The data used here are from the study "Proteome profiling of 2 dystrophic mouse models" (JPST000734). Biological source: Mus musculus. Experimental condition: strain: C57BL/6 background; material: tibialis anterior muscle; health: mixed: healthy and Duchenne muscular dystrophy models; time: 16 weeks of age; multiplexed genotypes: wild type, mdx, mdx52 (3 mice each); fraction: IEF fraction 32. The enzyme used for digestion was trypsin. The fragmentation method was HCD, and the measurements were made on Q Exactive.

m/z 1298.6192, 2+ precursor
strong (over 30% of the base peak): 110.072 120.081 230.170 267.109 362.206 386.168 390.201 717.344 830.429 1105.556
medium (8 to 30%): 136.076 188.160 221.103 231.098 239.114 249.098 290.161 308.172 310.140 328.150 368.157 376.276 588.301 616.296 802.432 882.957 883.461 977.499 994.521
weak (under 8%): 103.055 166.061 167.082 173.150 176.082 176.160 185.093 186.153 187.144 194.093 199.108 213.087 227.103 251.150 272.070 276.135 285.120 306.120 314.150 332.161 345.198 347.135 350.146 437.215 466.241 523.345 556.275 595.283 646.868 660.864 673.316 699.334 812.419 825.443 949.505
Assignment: [TMT6plex]-C[Carbamidomethyl]PETLFQPSFIGM[Oxidation]ESAGIHET
Match confidence: 85%
Molecular formula: C111[13C]4H175N26[15N]O37S2
Monoisotopic mass: 2595.2188 Da
Bond coverage: 8 of 20
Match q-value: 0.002
Neutral mass: 2595.224 Da
Cleavage: one end was not made by the enzyme
Residues the ladder does not order: P2-E3, P8-A16, G17-I18, H19-T21
Peak annotations:
- imm H, 110.072
- b1, 390.201
- whole tag, 230.170
- a1, 362.206
- internal HE, 267.109
- b5, 830.429
- y3, 386.168
- b7, 1105.556
- b4, 717.344
- imm F, 120.081
- b6, 977.499
- b3, 616.296
- internal HE-H2O, 249.098
- internal HE-CO, 239.114
- internal GIH, 308.172
- y3-H2O, 368.157
- y2-H2O, 231.098
- a3, 588.301
- internal PET, 328.150
- internal PET-H2O, 310.140
- a5, 802.432
- internal PS-H2O, 167.082
- b5-H2O, 812.419
- internal PSF-H2O, 314.150
- a6, 949.505
- internal PE, 227.103
- b4-H2O, 699.334
- internal IH, 251.150
- y5, 556.275
- internal PS, 185.093
- internal PSF, 332.161
- internal GIHE, 437.215
- internal PE-CO, 199.108
- internal FQ, 276.135